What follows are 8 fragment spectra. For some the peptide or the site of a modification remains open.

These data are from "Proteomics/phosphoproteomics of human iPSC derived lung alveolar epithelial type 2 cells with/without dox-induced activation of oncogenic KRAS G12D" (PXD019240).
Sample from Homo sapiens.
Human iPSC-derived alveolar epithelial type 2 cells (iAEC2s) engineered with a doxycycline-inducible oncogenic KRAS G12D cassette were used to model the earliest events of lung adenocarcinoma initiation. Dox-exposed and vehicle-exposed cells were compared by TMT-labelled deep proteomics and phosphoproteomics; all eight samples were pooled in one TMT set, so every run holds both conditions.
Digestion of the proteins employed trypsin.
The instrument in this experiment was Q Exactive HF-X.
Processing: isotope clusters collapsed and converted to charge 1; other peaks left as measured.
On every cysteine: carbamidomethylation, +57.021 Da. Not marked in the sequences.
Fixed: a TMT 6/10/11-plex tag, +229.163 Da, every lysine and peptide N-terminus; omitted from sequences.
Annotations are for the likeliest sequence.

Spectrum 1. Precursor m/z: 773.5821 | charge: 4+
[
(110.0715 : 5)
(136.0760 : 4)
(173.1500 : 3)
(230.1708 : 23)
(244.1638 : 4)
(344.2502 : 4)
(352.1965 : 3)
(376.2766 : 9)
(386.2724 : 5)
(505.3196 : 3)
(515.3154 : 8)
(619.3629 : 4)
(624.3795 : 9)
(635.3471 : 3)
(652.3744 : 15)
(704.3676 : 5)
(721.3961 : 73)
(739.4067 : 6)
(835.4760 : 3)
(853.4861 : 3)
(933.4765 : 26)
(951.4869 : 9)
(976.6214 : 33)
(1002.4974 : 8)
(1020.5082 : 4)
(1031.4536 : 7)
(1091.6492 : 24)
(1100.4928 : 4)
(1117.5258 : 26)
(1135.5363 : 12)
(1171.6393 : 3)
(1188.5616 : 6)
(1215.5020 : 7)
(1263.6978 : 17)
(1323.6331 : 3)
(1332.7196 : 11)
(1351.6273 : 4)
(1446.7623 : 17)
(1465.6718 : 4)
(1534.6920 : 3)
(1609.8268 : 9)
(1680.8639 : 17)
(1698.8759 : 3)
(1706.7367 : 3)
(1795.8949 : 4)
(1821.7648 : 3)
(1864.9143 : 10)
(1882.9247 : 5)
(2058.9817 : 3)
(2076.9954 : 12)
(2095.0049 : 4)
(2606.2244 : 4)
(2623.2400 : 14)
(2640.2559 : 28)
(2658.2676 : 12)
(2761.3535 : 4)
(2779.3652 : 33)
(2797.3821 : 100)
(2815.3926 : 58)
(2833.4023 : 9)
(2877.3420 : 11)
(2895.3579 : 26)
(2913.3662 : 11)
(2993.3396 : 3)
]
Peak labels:
Imm-H 110.0715
Imm-Y 136.0760
intact tag 230.1708
y1 376.2766
b1 386.2724
y2 505.3196
b2 515.3154
y3 619.3629
a3 624.3795
b3-NH3 635.3471
b3 652.3744
b4-H3PO4 721.3961
b6-H3PO4 933.4765
y4 976.6214
b6 1031.4536
y5 1091.6492
b8-H3PO4 1215.5020
y7 1263.6978
y8-H3PO4 1332.7196
y9-H3PO4 1446.7623
y10-H3PO4 1609.8268
y11-H3PO4 1680.8639
y12-H3PO4 1795.8949
Assignment: REHS(+79.97)PDS(+79.97)DAYNS(+79.97)GDDKNEK (75%) / REHSPDS(+79.97)DAY(+79.97)NS(+79.97)GDDKNEK (15%) / REHS(+79.97)PDSDAY(+79.97)NS(+79.97)GDDKNEK (10%)

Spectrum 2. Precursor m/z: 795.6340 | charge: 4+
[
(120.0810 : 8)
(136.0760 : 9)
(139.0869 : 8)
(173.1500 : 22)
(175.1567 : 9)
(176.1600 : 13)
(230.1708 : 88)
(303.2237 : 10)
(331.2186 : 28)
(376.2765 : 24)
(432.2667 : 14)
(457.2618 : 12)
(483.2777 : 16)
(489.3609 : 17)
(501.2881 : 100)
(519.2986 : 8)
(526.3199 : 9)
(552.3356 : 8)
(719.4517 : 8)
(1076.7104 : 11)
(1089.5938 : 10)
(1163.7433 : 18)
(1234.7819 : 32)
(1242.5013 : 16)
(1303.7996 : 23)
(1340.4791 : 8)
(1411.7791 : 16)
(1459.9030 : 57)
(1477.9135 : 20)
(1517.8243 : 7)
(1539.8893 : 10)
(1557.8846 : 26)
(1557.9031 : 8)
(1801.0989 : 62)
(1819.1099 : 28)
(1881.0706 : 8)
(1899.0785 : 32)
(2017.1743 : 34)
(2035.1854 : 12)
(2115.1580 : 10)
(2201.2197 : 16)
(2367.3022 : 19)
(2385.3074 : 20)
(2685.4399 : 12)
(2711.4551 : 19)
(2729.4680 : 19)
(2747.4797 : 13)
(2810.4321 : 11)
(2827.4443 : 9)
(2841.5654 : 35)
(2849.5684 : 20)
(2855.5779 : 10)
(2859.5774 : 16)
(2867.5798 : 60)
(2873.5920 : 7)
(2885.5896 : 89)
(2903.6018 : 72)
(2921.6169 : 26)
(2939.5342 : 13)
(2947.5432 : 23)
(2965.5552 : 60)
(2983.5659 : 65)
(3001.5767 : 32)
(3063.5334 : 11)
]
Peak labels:
intact tag 230.1708
a1 303.2237
b1 331.2186
y1 376.2765
b2 432.2667
y2 489.3609
b3-H2O 501.2881
b3 519.2986
y4 719.4517
y5 1076.7104
y6 1163.7433
y7 1234.7819
y8-H3PO4 1303.7996
y9-H3PO4 1459.9030
y9 1557.8846
y12-H3PO4 1801.0989
y12-H2O 1881.0706
y12 1899.0785
y14-H3PO4 2017.1743
y14 2115.1580
Assignment: TTSPS(+79.97)S(+79.97)DTDLLDRS(+79.97)ASKTELK (40%) / TTS(+79.97)PS(+79.97)SDTDLLDRS(+79.97)ASKTELK (15%) / TTS(+79.97)PSS(+79.97)DTDLLDRS(+79.97)ASKTELK (15%) / TTSPS(+79.97)S(+79.97)DT(+79.97)DLLDRSASKTELK (5%) / something unlisted (25%)

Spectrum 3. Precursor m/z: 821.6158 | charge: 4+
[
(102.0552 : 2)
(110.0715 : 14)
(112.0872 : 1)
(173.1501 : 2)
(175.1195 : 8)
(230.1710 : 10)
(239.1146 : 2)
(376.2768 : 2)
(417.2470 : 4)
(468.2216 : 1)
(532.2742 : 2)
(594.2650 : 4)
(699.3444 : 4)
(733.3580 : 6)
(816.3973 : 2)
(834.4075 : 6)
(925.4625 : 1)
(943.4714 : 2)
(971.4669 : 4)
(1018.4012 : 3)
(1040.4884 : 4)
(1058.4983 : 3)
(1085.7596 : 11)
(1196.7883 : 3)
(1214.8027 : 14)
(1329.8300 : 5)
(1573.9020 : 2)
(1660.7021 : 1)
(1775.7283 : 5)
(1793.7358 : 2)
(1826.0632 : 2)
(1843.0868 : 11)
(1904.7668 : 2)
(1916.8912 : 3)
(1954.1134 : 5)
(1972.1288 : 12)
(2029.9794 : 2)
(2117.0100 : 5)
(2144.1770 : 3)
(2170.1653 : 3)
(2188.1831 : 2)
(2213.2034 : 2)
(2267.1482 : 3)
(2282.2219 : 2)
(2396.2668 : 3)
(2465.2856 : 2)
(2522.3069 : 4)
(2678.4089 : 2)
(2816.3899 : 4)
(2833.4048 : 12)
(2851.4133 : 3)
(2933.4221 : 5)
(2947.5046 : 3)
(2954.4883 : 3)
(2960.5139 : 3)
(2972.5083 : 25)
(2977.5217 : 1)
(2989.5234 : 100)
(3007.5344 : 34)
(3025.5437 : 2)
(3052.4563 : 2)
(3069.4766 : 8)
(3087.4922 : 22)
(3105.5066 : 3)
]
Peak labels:
Imm-E 102.0552
Imm-H 110.0715
Imm-R-NH3 112.0872
y1 175.1195
intact tag 230.1710
y3 417.2470
y4 532.2742
b5 733.3580
b6-H2O 816.3973
b6 834.4075
a7 943.4714
b7 971.4669
b8-H2O 1040.4884
b8 1058.4983
Assignment: ASETDTHSIGEKNS(+79.97)SQS(+79.97)EEDDIER as its M+1 isotope (30%) / ASETDTHSIGEKNSS(+79.97)QS(+79.97)EEDDIER as its M+1 isotope (25%) / ASETDTHSIGEKNS(+79.97)S(+79.97)QSEEDDIER as its M+1 isotope (25%) / something unlisted (20%)

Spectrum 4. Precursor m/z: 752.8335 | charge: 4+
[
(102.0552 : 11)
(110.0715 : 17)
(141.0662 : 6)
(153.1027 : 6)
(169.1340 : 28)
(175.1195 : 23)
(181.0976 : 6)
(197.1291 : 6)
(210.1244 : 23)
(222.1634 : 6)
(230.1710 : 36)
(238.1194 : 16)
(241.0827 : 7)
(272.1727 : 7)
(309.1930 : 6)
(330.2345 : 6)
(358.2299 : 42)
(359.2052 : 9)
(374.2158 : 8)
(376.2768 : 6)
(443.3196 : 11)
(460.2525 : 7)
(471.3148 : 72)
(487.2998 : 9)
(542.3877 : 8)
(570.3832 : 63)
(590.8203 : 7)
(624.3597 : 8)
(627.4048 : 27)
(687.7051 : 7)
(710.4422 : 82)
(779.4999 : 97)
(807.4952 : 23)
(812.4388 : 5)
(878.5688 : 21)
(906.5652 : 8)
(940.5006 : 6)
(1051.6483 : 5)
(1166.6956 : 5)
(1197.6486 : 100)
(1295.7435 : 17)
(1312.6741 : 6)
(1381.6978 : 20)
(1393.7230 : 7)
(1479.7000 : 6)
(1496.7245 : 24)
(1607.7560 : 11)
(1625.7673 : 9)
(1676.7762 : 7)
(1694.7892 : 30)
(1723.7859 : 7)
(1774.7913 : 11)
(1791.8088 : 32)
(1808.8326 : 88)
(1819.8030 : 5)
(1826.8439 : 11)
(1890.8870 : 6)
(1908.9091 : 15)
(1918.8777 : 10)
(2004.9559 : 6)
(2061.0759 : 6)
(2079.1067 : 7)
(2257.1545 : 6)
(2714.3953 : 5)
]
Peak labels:
Imm-E 102.0552
Imm-H 110.0715
int PV-CO 169.1340
y1 175.1195
int PV 197.1291
intact tag 230.1710
a1 330.2345
b1 358.2299
y3 374.2158
a2 443.3196
b2 471.3148
y4 487.2998
a3 542.3877
b3 570.3832
y10-NH3^2 590.8203
y5 624.3597
b4 627.4048
b5-H3PO4 710.4422
b6-H3PO4 807.4952
y7 812.4388
b7-H3PO4 906.5652
y8 940.5006
y10 1197.6486
y11 1312.6741
y12-H3PO4 1381.6978
y13-H3PO4 1496.7245
y14-H3PO4 1625.7673
Assignment: QIVGT(+79.97)PVNS(+79.97)EDS(+79.97)DTRQTSHLQAR (98%)
Monoisotopic mass: 3007.3042 Da
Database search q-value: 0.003
Stretches of unproven order: T5-S12, T14-R15, T17-S18, Q21-A22

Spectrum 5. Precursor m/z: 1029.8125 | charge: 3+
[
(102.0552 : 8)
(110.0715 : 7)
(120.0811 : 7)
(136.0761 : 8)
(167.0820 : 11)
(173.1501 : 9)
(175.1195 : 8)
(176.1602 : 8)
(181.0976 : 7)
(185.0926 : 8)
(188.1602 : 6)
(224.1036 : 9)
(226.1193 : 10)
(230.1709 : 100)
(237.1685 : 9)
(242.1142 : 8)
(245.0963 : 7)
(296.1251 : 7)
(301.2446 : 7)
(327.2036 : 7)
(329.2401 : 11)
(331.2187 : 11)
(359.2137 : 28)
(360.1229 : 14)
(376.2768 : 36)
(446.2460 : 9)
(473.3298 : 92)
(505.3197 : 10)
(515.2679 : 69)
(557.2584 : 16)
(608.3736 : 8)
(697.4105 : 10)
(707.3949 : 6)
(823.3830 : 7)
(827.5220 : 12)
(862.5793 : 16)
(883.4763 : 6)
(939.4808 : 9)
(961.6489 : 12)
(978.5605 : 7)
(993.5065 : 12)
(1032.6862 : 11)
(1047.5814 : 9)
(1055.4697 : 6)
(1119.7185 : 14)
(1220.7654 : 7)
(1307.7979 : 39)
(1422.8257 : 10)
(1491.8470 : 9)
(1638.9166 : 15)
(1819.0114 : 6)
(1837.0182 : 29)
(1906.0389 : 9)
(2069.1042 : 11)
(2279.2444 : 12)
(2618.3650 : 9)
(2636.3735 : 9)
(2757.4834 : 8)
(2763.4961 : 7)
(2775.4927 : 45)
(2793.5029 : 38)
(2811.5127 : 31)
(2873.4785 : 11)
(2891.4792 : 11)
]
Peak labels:
Imm-E 102.0552
Imm-F 120.0811
Imm-Y 136.0761
intact tag 230.1709
a1 331.2187
b1 359.2137
y1 376.2768
b2 446.2460
y2 505.3197
b3-H3PO4 515.2679
b5 823.3830
y3 862.5793
y4 961.6489
y5 1032.6862
b7-H3PO4 1055.4697
y6 1119.7185
y7 1220.7654
y8 1307.7979
y9 1422.8257
y10-H3PO4 1491.8470
y11-H3PO4 1638.9166
y13-H3PO4 1837.0182
Assignment: ESS(+79.97)PLYS(+79.97)PTFS(+79.97)DSTSAVKEK (80%) / ESS(+79.97)PLY(+79.97)SPTFS(+79.97)DSTSAVKEK (10%) / ESS(+79.97)PLYS(+79.97)PT(+79.97)FSDSTSAVKEK (5%)

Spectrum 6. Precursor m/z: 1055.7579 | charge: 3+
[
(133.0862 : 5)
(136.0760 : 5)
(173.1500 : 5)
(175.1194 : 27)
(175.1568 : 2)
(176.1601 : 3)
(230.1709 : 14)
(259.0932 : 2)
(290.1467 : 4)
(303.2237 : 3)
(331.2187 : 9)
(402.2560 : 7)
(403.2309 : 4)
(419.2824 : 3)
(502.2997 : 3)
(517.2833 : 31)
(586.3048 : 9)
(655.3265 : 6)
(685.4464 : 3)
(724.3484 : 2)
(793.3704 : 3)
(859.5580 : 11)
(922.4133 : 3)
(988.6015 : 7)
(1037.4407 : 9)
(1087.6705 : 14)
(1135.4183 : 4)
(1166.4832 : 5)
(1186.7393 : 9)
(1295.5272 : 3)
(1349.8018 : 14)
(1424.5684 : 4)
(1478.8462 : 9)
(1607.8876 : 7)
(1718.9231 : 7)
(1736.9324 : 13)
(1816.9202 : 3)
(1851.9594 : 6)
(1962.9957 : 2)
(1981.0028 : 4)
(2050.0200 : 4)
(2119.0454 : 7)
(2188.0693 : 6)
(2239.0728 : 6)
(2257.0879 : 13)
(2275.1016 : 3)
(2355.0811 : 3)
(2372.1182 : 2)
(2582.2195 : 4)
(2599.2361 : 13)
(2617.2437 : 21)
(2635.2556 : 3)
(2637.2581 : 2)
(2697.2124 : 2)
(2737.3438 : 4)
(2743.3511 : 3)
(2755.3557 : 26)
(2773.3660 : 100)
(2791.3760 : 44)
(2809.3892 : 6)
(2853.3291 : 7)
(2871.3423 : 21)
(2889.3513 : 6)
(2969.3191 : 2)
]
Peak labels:
Imm-Y 136.0760
y1 175.1194
intact tag 230.1709
y2 290.1467
a1 303.2237
b1 331.2187
b2 402.2560
y3 403.2309
y4 502.2997
b3 517.2833
b4-H3PO4 586.3048
int VVEK 685.4464
y5 859.5580
y6 988.6015
y7 1087.6705
y8 1186.7393
y9 1349.8018
y10 1478.8462
y11 1607.8876
y12-H2O 1718.9231
y12 1736.9324
y13 1851.9594
y14-H2O 1962.9957
y14 1981.0028
y15-H3PO4 2050.0200
Assignment: TADS(+79.97)S(+79.97)S(+79.97)S(+79.97)EDEEEYVVEKVLDR (99%)
Monoisotopic mass: 3164.2572 Da
Stretches of unproven order: none

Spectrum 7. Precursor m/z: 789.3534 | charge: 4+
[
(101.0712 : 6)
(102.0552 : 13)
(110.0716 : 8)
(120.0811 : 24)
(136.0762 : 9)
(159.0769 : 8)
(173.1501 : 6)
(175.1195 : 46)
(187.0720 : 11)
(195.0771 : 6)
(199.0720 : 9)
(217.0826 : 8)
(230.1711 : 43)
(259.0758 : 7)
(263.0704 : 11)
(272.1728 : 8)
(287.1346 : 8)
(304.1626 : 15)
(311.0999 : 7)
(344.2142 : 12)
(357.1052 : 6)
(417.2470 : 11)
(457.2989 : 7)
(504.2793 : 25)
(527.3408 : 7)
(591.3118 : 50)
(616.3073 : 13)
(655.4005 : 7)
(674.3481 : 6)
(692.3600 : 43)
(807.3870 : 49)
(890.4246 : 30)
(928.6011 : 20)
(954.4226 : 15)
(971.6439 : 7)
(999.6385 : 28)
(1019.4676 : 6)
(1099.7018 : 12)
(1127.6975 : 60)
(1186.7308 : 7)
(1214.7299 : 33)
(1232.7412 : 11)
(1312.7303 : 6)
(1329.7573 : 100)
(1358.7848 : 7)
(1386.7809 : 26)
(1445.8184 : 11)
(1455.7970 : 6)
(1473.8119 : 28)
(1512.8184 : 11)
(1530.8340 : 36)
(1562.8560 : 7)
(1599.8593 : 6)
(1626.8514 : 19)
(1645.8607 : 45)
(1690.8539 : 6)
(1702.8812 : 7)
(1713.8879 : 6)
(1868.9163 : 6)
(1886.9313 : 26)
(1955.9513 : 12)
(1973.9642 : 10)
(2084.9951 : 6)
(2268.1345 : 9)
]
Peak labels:
Imm-Q 101.0712
Imm-E 102.0552
y1 175.1195
int SE-H2O 199.0720
int SE 217.0826
intact tag 230.1711
int M(+15.99)D 263.0704
y2-NH3 287.1346
y2 304.1626
b1 344.2142
y3 417.2470
b2 457.2989
y4 504.2793
y5 591.3118
y6-H2O 674.3481
y6 692.3600
y7 807.3870
y8-CH4SO 890.4246
b4 928.6011
y8 954.4226
a5 971.6439
b5 999.6385
y9-CH4SO 1019.4676
a6 1099.7018
b6 1127.6975
a7 1186.7308
b7 1214.7299
b8-NH3 1312.7303
b8 1329.7573
a9 1358.7848
b9 1386.7809
b10-H3PO4 1455.7970
b11-H3PO4 1512.8184
b12-H3PO4 1626.8514
Assignment: NINKAQSN(+0.98)GS(+79.97)GNGSDSEM(+15.99)DTSSLER as its M+1 isotope (90%)
Monoisotopic mass: 3152.3971 Da
Stretches of unproven order: N3-K4, S10-E17

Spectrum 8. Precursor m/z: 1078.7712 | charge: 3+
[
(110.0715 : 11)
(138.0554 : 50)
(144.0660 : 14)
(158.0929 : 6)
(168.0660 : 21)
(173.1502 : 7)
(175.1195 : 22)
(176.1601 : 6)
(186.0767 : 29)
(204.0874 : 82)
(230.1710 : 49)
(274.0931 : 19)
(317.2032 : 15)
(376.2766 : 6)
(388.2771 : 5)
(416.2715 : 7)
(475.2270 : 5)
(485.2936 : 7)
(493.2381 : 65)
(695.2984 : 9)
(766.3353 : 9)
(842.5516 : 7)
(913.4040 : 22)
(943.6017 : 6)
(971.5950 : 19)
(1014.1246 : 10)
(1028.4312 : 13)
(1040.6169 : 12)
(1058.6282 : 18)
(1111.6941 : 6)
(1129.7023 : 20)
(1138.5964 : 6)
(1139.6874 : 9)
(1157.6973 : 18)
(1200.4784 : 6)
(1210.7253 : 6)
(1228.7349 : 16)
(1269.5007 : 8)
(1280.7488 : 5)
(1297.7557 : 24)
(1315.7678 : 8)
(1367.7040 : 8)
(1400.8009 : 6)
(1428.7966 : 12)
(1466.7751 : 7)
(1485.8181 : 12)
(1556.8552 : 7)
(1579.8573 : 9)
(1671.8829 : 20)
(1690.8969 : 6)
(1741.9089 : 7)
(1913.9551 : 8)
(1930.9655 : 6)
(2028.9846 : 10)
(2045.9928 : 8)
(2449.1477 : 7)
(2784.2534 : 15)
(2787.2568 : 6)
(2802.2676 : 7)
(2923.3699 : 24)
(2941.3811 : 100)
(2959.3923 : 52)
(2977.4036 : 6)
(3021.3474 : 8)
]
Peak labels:
y1-NH3 158.0929
y1 175.1195
intact tag 230.1710
b1 317.2032
a2 388.2771
b2 416.2715
y5-H2O 475.2270
b3-H3PO4 485.2936
y5 493.2381
y7 695.2984
y8 766.3353
b4-H3PO4 842.5516
y9 913.4040
b5-H3PO4 971.5950
y10 1028.4312
b6-H3PO4 1058.6282
b6-H2O 1138.5964
b7-H3PO4 1157.6973
y12 1200.4784
b8-H3PO4 1228.7349
y13-H3PO4 1269.5007
Assignment: SVS(+79.97)KESVAS(+79.97)MGADS(+79.97)GDDFASDGSSSR (90%) / SVSKES(+79.97)VAS(+79.97)MGADS(+79.97)GDDFASDGSSSR (10%)
Monoisotopic mass: 3233.2916 Da
Stretches of unproven order: S3-S14, G15-D16, S20-D21, G22-S25